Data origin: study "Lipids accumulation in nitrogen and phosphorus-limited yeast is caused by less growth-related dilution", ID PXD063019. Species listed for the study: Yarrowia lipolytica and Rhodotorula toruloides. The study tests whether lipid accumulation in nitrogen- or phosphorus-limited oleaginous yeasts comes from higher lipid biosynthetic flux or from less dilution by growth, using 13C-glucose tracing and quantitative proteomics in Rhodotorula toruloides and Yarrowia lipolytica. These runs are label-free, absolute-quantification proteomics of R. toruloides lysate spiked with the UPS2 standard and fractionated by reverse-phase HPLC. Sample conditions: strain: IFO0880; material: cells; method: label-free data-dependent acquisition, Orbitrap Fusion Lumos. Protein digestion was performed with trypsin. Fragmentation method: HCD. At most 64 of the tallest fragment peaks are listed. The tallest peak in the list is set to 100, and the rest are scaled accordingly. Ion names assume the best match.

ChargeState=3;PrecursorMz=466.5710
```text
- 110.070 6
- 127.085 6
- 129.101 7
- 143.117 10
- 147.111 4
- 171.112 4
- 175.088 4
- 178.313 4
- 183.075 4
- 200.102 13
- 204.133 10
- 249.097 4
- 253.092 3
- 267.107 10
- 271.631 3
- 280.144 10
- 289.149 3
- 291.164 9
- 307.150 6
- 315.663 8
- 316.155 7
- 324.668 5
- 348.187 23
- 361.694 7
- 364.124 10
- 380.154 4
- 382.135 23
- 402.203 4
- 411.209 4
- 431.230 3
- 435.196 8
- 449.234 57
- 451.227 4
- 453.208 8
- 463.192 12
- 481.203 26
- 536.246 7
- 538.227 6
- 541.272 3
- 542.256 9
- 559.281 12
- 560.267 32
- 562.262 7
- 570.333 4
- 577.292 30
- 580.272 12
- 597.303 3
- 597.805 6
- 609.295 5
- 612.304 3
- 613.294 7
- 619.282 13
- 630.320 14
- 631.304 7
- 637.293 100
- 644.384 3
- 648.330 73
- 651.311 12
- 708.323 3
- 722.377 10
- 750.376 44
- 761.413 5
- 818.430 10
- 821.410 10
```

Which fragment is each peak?
y1 +K 147.111; y2 +G 204.133; y3 +S 291.164; y4 +G 348.187; y5 +T 449.234; y6 +Q 577.292; y6²⁺ 289.149; y7 +A 648.330; y7²⁺ 324.668; y8 +I 761.413; y9 +G 818.430; b2 +EH 267.107; b3 +D 382.135; b4 +V 481.203; b5 +V 580.272; b6 +G 637.293; b7 +I 750.376; b8 +A 821.410; b8²⁺ 411.209; y1-H2O 129.101; y6-H2O 559.281; y6-NH3 560.267; y6-H2O²⁺ 280.144; y7-H2O 630.320; y7-NH3 631.304; y7-H2O²⁺ 315.663; y7-NH3²⁺ 316.155; b2-H2O 249.097; b3-H2O 364.124; b4-H2O 463.192; b5-H2O 562.262; b6-H2O 619.282; b8-H2O²⁺ 402.203; a4 453.208; a6 609.295; a7 722.377; GI-CO internal 143.117; GI internal 171.112; AQ internal 200.102; HD internal 253.092; HDVV internal 451.227; imm. H 110.070

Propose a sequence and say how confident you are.
EHDVVGIAQTGSGK
Confidence in the match: confident
Other candidates: nothing close

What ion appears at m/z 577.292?
Ion: y6. m/z: 577.292. Corresponds to the last 6 residues (QTGSGK), charge 1+.

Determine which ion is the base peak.
The peak at m/z 637.293 is the ion b6, which here means the first 6 residues (EHDVVG), charge 1+.

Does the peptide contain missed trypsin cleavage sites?
Count: 0.